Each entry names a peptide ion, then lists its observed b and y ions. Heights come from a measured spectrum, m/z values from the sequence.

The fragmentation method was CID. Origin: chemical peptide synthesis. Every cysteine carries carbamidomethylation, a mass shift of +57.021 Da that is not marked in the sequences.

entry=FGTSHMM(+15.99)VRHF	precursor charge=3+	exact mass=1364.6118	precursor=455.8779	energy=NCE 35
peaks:
> 152.076; 1 "y2(2+)"
> 166.086; 4 "y1"
> 205.097; 8 "b2"
> 230.127; 1 "y3(2+)"
> 265.622; 2 "b5(2+)"
> 279.661; 1 "y4(2+)"
> 303.145; 1 "y2"
> 306.145; 2 "b3"
> 331.142; 1 "b6(2+)"
> 353.179; 1 "y5(2+)"
> 393.177; 1 "b4"
> 404.659; 2 "b7(2+)"
> 418.699; 10 "y6(2+)"
> 459.246; 1 "y3"
> 487.228; 8 "y7(2+)"
> 530.236; 2 "b5"
> 530.744; 20 "y8(2+)"
> 532.244; 5 "b9(2+)"
> 558.315; 3 "y4"
> 581.268; 63 "y9(2+)"
> 600.774; 54 "b10(2+)"
> 609.779; 100 "y10(2+)"
> 661.276; 1 "b6"
> 705.350; 1 "y5"
> 808.312; 1 "b7"
> 836.391; 1 "y6"
> 1063.481; 1 "b9"

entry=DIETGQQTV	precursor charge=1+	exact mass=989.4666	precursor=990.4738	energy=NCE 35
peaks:
> 347.193; 2 "y3"
> 358.161; 2 "b3"
> 459.209; 5 "b4"
> 475.251; 4 "y4"
> 516.230; 10 "b5"
> 532.273; 7 "y5"
> 633.320; 65 "y6"
> 644.289; 49 "b6"
> 762.363; 50 "y7"
> 772.347; 100 "b7"
> 873.395; 83 "b8"
> 875.447; 2 "y8"

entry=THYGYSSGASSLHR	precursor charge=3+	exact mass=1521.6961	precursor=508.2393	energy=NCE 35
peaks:
> 175.119; 3 "y1"
> 201.592; 1 "b3(2+)"
> 213.135; 1 "y3(2+)"
> 230.103; 1 "b4(2+)"
> 239.114; 18 "b2"
> 256.651; 1 "y4(2+)"
> 300.167; 6 "y5(2+)"
> 312.178; 7 "y2"
> 335.685; 3 "y6(2+)"
> 355.151; 1 "b6(2+)"
> 364.196; 7 "y7(2+)"
> 398.667; 2 "b7(2+)"
> 402.177; 8 "b3"
> 407.712; 4 "y8(2+)"
> 425.262; 7 "y3"
> 427.177; 2 "b8(2+)"
> 451.228; 3 "y9(2+)"
> 459.199; 1 "b4"
> 462.696; 3 "b9(2+)"
> 512.294; 2 "y4"
> 532.760; 3 "y10(2+)"
> 549.728; 1 "b11(2+)"
> 561.270; 18 "y11(2+)"
> 599.326; 21 "y5"
> 606.270; 1 "b12(2+)"
> 622.262; 2 "b5"
> 642.802; 100 "y12(2+)"
> 670.363; 4 "y6"
> 674.799; 7 "b13(2+)"
> 709.294; 2 "b6"
> 711.331; 1 "y13(2+)"
> 727.385; 6 "y7"
> 796.326; 2 "b7"
> 814.417; 2 "y8"
> 853.348; 6 "b8"
> 901.449; 2 "y9"
> 924.385; 4 "b9"
> 1011.417; 1 "b10"
> 1064.512; 1 "y10"
> 1098.449; 1 "b11"
> 1121.533; 1 "y11"
> 1211.533; 1 "b12"

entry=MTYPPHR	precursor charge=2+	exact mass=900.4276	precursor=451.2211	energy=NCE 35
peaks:
> 175.119; 11 "y1"
> 233.095; 21 "b2"
> 253.645; 17 "y4(2+)"
> 312.178; 3 "y2"
> 335.177; 67 "y5(2+)"
> 364.165; 5 "b6(2+)"
> 385.701; 8 "y6(2+)"
> 396.159; 19 "b3"
> 409.231; 17 "y3"
> 493.212; 9 "b4"
> 506.283; 100 "y4"
> 590.264; 3 "b5"
> 669.347; 56 "y5"
> 727.323; 9 "b6"
> 770.394; 10 "y6"

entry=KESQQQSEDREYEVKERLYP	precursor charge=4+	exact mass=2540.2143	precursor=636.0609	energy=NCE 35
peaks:
> 237.121; 1 "b4(2+)"
> 258.145; 2 "b2"
> 269.157; 1 "y6(3+)"
> 279.134; 2 "y2"
> 301.151; 1 "b5(2+)"
> 302.180; 1 "y7(3+)"
> 339.184; 1 "y5(2+)"
> 345.177; 2 "b3"
> 345.194; 2 "y8(3+)"
> 365.180; 1 "b6(2+)"
> 392.218; 1 "y3"
> 399.549; 1 "y9(3+)"
> 403.232; 6 "y6(2+)"
> 406.190; 1 "b10(3+)"
> 442.563; 1 "y10(3+)"
> 449.204; 1 "b11(3+)"
> 452.766; 25 "y7(2+)"
> 473.217; 2 "b8(2+)"
> 473.235; 2 "b4"
> 494.596; 8 "y11(3+)"
> 503.559; 4 "b12(3+)"
> 517.287; 3 "y8(2+)"
> 530.731; 2 "b9(2+)"
> 546.573; 3 "b13(3+)"
> 548.319; 6 "y4"
> 579.596; 4 "b14(3+)"
> 598.819; 21 "y9(2+)"
> 601.294; 11 "b5"
> 604.964; 14 "y14(3+)"
> 622.294; 5 "b15(3+)"
> 647.650; 2 "y15(3+)"
> 663.340; 3 "y10(2+)"
> 665.308; 4 "b16(3+)"
> 673.303; 8 "b11(2+)"
> 677.362; 20 "y5"
> 690.336; 10 "y16(3+)"
> 717.342; 7 "b17(3+)"
> 729.353; 4 "b6"
> 741.391; 7 "y11(2+)"
> 754.834; 14 "b12(2+)"
> 755.036; 14 "b18(3+)"
> 762.033; 41 "y18(3+)"
> 798.904; 10 "y12(2+)"
> 805.457; 100 "y6"
> 809.391; 60 "b19(3+)"
> 816.385; 3 "b7"
> 819.356; 70 "b13(2+)"
> 863.426; 4 "y13(2+)"
> 868.890; 15 "b14(2+)"
> 904.525; 6 "y7"
> 906.942; 12 "y14(2+)"
> 932.937; 2 "b15(2+)"
> 945.427; 2 "b8"
> 970.971; 2 "y15(2+)"
> 997.458; 1 "b16(2+)"
> 1033.568; 1 "y8"
> 1035.000; 2 "y16(2+)"
> 1060.454; 2 "b9"
> 1075.509; 1 "b17(2+)"
> 1132.051; 1 "b18(2+)"
> 1142.546; 1 "y18(2+)"
> 1196.631; 1 "y9"
> 1207.067; 1 "y19(2+)"
> 1213.583; 1 "b19(2+)"
> 1216.555; 1 "b10"
> 1325.674; 1 "y10"
> 1345.598; 1 "b11"
> 1481.775; 1 "y11"
> 1596.802; 1 "y12"
> 1637.704; 1 "b13"
> 1812.876; 1 "y14"

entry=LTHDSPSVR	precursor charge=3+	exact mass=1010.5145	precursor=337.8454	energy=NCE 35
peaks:
> 175.119; 3 "y1"
> 176.603; 1 "b3(2+)"
> 181.113; 1 "y3(2+)"
> 215.139; 2 "b2"
> 229.640; 23 "y4(2+)"
> 234.116; 12 "b4(2+)"
> 273.156; 5 "y5(2+)"
> 274.187; 9 "y2"
> 277.632; 11 "b5(2+)"
> 326.158; 100 "b6(2+)"
> 330.669; 1 "y6(2+)"
> 352.198; 1 "b3"
> 361.219; 17 "y3"
> 369.674; 6 "b7(2+)"
> 399.199; 3 "y7(2+)"
> 419.209; 1 "b8(2+)"
> 449.723; 17 "y8(2+)"
> 458.272; 13 "y4"
> 467.225; 4 "b4"
> 545.304; 4 "y5"
> 554.257; 7 "b5"
> 651.310; 1 "b6"
> 660.331; 1 "y6"
> 738.342; 1 "b7"
> 837.410; 1 "b8"

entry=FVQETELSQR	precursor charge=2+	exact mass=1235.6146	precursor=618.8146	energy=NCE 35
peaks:
> 175.119; 2 "y1"
> 247.144; 23 "b2"
> 303.178; 16 "y2"
> 367.196; 2 "y6(2+)"
> 375.203; 24 "b3"
> 390.210; 82 "y3"
> 495.746; 100 "y8(2+)"
> 503.294; 50 "y4"
> 504.245; 34 "b4"
> 545.280; 7 "y9(2+)"
> 605.293; 17 "b5"
> 632.336; 37 "y5"
> 733.384; 57 "y6"
> 734.336; 36 "b6"
> 847.420; 36 "b7"
> 862.427; 72 "y7"
> 934.452; 11 "b8"
> 990.485; 70 "y8"
> 1062.510; 6 "b9"
> 1089.553; 1 "y9"

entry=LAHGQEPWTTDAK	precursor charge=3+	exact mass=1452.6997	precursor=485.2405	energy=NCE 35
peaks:
> 147.113; 3 "y1"
> 185.128; 2 "b2"
> 217.616; 3 "y4(2+)"
> 218.150; 28 "y2"
> 254.137; 1 "b5(2+)"
> 268.140; 6 "y5(2+)"
> 318.659; 21 "b6(2+)"
> 322.187; 2 "b3"
> 333.177; 4 "y3"
> 361.179; 1 "y6(2+)"
> 367.185; 43 "b7(2+)"
> 379.209; 19 "b4"
> 409.706; 88 "y7(2+)"
> 434.225; 27 "y4"
> 460.225; 64 "b8(2+)"
> 507.267; 10 "b5"
> 510.749; 16 "b9(2+)"
> 535.272; 100 "y5"
> 538.256; 1 "y9(2+)"
> 618.786; 57 "b11(2+)"
> 635.297; 4 "y11(2+)"
> 636.310; 84 "b6"
> 654.304; 72 "b12(2+)"
> 670.815; 4 "y12(2+)"
> 721.352; 21 "y6"
> 733.363; 4 "b7"
> 818.404; 21 "y7"
> 919.442; 6 "b8"

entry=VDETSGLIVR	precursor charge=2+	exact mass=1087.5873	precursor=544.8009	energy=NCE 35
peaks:
> 175.119; 10 "y1"
> 215.103; 33 "b2"
> 274.187; 34 "y2"
> 279.192; 1 "y5(2+)"
> 322.708; 1 "y6(2+)"
> 344.145; 22 "b3"
> 373.232; 1 "y7(2+)"
> 387.271; 53 "y3"
> 437.753; 13 "y8(2+)"
> 445.193; 35 "b4"
> 495.267; 5 "y9(2+)"
> 500.355; 16 "y4"
> 532.225; 17 "b5"
> 557.377; 79 "y5"
> 589.246; 5 "b6"
> 644.409; 100 "y6"
> 702.330; 24 "b7"
> 745.457; 75 "y7"
> 815.415; 22 "b8"
> 874.499; 81 "y8"
> 914.483; 16 "b9"
> 989.526; 19 "y9"